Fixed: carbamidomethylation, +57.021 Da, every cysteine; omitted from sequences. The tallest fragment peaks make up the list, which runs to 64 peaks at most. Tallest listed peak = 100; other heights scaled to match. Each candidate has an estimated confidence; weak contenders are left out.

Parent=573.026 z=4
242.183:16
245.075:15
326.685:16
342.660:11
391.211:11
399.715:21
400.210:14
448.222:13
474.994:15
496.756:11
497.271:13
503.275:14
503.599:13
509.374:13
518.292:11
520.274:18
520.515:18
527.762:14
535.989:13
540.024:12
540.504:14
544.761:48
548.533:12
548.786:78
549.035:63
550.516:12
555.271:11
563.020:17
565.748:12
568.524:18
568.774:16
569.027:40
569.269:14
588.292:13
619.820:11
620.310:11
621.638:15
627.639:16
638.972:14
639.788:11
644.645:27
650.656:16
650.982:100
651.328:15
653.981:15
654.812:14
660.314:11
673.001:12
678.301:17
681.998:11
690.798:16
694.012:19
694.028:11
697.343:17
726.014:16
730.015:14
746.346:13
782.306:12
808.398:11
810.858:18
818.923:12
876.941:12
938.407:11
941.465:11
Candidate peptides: not identified
Measured neutral mass: 2288.075 Da

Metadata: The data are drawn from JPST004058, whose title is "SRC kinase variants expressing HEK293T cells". The sample derives from Homo sapiens. Conditions of this sample: strain: HEK293T; material: cell lysate; extract: TiO2 phosphopeptide enrichment. The sample was digested using trypsin.